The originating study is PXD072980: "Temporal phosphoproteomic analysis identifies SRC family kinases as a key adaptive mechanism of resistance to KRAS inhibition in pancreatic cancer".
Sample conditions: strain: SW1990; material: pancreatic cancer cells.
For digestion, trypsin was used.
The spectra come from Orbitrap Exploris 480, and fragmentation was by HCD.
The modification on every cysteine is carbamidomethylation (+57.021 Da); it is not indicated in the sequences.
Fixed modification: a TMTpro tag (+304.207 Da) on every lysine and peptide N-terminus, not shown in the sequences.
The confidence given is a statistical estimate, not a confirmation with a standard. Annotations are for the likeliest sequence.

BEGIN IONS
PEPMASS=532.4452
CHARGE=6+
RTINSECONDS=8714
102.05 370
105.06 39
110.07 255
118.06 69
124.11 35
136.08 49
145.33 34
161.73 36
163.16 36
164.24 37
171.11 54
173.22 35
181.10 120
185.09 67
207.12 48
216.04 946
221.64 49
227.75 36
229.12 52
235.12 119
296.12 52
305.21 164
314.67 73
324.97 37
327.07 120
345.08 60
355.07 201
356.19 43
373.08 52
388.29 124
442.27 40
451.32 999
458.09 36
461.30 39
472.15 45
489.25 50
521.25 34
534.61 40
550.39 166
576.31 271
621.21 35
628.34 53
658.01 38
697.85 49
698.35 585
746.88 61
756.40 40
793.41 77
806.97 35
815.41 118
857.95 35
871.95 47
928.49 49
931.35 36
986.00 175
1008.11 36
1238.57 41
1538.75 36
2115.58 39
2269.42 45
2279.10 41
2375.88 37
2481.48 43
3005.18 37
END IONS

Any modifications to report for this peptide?
Yes, it carries phosphorylation on Y19.

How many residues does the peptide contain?
Number of residues: 21.

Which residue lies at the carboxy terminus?
Lysine, K.

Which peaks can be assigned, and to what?
451.32 y1 | 550.39 y2 | 793.41 y3 | 442.27 b1 | 221.64 b1^2+ | 628.34 b3 | 314.67 b3^2+ | 698.35 b9^2+ | 746.88 b10^2+ | 815.41 b11^2+ | 871.95 b12^2+ | 928.49 b13^2+ | 986.00 b14^2+ | 356.19 b4-H2O^2+ | 207.12 internal PH-CO | 229.12 internal LD | 235.12 internal PH | 345.08 internal EY[Phospho]-CO | 355.07 internal EY[Phospho]-H2O | 373.08 internal EY[Phospho] | 472.15 internal VEY[Phospho] | 576.31 internal PHLLD | 102.05 Imm-E | 110.07 Imm-H | 136.08 Imm-Y | 216.04 Imm-Y(ph) | 305.21 intact tag

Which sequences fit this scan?
HGETFTFRDPHLLDPTVEY[Phospho]VK, 0.99

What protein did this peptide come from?
Breast cancer anti-estrogen resistance protein 3 (BCAR3, O75815), residues 99 to 119.

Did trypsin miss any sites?
1 missed, following R8.

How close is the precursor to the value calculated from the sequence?
The m/z should be 532.4438 in theory, so the error is +2.6 ppm.

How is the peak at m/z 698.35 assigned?
The peak at m/z 698.35 is assigned to b9^2+, which represents the first 9 residues (HGETFTFRD), charge 2+.